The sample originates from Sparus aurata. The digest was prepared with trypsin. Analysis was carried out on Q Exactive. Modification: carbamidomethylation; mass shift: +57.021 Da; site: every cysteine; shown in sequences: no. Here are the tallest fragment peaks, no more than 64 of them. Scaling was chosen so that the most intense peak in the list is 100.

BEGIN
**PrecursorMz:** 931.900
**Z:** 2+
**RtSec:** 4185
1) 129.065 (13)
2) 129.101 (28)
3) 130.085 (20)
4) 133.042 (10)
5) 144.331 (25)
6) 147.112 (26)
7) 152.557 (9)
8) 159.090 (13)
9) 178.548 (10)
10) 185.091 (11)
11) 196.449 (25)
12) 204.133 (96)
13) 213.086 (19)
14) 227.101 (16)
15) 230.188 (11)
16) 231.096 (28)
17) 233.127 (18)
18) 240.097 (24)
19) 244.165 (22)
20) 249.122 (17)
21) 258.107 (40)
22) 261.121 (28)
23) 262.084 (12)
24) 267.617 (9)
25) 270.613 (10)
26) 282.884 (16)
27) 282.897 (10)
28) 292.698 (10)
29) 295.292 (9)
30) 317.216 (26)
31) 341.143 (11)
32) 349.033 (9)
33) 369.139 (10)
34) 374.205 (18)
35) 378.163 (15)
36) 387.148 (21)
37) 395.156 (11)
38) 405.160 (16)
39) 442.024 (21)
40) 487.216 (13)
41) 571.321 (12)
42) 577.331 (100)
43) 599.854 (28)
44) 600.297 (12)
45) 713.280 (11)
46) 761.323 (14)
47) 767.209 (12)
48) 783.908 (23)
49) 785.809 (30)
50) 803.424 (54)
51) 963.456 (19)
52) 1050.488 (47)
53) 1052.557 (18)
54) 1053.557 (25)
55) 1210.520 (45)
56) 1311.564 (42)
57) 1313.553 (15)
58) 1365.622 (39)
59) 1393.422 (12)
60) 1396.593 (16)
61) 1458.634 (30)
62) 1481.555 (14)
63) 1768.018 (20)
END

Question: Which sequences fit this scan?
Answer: SSTEFTCSCPEPYIGK
Reliability: secure

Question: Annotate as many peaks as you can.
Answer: {"y1": 147.11, "y2": 204.13, "y3": 317.22, "y5": 577.33, "y7": 803.42, "y8": 963.46, "y9": 1050.49, "y10": 1210.52, "y11": 1311.56, "y12": 1458.63, "b4": 405.16, "y1-H2O": 129.10, "y1-NH3": 130.09, "b3-H2O": 258.11, "b4-H2O": 387.15, "internal-TE-H2O": 213.09, "internal-PE": 227.10, "internal-TE": 231.10, "internal-PY-CO": 233.13, "internal-FT": 249.12, "internal-PY": 261.12, "internal-TC": 262.08, "internal-PYI": 374.21, "internal-TEF": 378.16, "internal-PEPY": 487.22, "internal-PEPYI": 600.30, "Imm-C(cam)": 133.04}

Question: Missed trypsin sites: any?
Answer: There are none.